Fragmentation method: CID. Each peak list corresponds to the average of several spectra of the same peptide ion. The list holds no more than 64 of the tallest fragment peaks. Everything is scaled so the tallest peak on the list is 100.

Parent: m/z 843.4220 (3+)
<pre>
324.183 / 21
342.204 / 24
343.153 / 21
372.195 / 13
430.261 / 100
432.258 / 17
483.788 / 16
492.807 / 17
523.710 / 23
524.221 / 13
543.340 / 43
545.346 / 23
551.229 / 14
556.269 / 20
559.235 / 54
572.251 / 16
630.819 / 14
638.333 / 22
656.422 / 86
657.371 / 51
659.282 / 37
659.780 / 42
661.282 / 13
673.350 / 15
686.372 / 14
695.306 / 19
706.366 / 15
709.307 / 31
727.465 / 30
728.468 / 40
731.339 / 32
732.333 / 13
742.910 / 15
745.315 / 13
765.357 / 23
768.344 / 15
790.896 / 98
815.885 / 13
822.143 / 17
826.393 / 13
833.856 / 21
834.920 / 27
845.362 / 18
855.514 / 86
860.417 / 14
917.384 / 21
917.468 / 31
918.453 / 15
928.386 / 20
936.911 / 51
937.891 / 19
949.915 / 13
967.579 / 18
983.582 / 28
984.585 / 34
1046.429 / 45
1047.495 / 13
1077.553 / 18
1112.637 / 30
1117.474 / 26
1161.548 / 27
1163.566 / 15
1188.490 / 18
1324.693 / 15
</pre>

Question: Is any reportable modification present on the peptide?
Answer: No modifications to list.

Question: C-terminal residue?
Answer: Lysine (K)

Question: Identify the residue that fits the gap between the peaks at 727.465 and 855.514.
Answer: Gap 128.049: glutamine (Q), residue mass 128.059.

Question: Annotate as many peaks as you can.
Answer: 430.261 y4, 543.340 y5 +L, 656.422 y6 +L, 727.465 y7 +A, 855.514 y8 +Q, 983.582 y9 +Q, 1112.637 y10 +E, 706.366 y13^2 +AEV, 731.339 b6, 917.384 b8 +GE, 1046.429 b9 +E, 523.710 b9^2, 1117.474 b10 +A, 559.235 b10^2, 1188.490 b11 +A, 659.282 b12^2 +E, 936.911 b17^2, 483.788 y9-NH3^2, 1161.548 y21-H2O^2, 928.386 b17-NH3^2, 659.780 b12^2 13C, 732.333 b6 13C, 984.585 y9 13C

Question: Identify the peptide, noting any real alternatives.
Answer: STHIEYGEEAAEVEQQALLPSVK [99%]

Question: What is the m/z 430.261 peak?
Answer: m/z 430.261 is labelled y4, which refers to the last 4 residues (PSVK), charge 1+.

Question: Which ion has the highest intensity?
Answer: The peak at m/z 430.261 is the ion y4, which here means the last 4 residues (PSVK), charge 1+.